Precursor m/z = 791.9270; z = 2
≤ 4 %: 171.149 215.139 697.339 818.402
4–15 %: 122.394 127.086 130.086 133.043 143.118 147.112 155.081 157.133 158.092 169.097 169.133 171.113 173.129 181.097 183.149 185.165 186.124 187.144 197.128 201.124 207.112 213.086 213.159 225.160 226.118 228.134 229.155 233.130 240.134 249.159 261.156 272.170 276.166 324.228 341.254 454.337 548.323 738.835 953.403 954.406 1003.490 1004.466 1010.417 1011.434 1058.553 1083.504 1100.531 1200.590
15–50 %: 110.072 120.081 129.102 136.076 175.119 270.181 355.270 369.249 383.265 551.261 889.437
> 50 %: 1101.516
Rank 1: LGVIVPDAGQVEETR, probability 0.99
Modifications: none
Chemical formula: C68H115N19O24
Precursor error: +2.0 ppm
Share of listed intensity explained: 55%
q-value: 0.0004
Precursor neutral mass: 1581.839 Da
Stretches of unproven order: L1-G2, G9-E13
Fragment annotation: 143.12 -> a2, 158.09 -> y1-NH3, 169.13 -> VP-CO internal, 171.11 -> b2, 175.12 -> y1, 185.17 -> VI-CO internal, 197.13 -> VP internal, 213.09 -> PD internal, 213.16 -> VI internal, 228.13 -> QV internal, 270.18 -> b3, 276.17 -> y2, 355.27 -> a4, 369.25 -> GVIV internal, 383.27 -> b4, 551.26 -> y10²⁺, 818.40 -> y7, 889.44 -> y8, 1004.47 -> y9, 1083.50 -> y10-H2O, 1101.52 -> y10, 1200.59 -> y11

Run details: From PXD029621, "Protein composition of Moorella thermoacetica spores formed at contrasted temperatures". Sample: Moorella thermoacetica ATCC 39073. The study asks how sporulation temperature affects the structure and protein composition of Moorella thermoacetica spores. Spores were produced at the optimal (55 °C) or low-limit (45 °C) temperature, and total spore protein extracts were compared by label-free shotgun proteomics on three biological replicates per temperature. Sample details: strain: ATCC 39073; material: spores; treatment: sporulation at 55 °C; medium: meat liver agar; extract: total spore protein extract. The protein sample was treated with trypsin for digestion. Precursors were fragmented using HCD; instrument: Exactive Plus.